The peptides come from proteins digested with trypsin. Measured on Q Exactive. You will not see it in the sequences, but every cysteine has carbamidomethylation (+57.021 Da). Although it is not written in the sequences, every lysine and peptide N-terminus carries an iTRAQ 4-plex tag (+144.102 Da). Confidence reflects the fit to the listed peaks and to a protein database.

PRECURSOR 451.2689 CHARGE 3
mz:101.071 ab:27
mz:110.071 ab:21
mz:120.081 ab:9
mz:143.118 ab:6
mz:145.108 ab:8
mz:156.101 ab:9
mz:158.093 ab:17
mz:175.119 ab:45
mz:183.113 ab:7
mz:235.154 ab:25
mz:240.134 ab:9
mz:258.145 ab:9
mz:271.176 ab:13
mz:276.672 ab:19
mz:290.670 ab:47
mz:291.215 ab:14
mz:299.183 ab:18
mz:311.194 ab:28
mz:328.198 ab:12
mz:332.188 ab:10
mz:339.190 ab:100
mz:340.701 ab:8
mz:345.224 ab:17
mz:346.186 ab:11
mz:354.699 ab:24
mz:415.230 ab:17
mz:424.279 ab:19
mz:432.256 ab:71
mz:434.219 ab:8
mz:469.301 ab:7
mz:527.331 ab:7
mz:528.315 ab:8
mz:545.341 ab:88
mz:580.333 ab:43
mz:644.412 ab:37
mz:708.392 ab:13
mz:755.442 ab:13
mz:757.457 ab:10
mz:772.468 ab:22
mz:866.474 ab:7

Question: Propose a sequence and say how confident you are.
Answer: GHLQQVLSGLR (0.99)

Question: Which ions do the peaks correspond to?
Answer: 101.071: immonium Q, 110.071: immonium H, 145.108: whole tag, 158.093: y1-NH3, 175.119: y1, 240.134: internal LSG-H2O, 258.145: internal LSG, 271.176: y2-NH3, 290.670: b4^2+, 311.194: a2, 328.198: y3-NH3, 339.190: b2, 345.224: y3, 346.186: b5-NH3^2+, 354.699: b5^2+, 415.230: y4-NH3, 424.279: a3, 432.256: y4, 527.331: y5-H2O, 528.315: y5-NH3, 545.341: y5, 580.333: b4, 644.412: y6, 708.392: b5, 755.442: y7-NH3, 772.468: y7

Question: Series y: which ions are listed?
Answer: y1, y3, y4, y5, y6 and y7.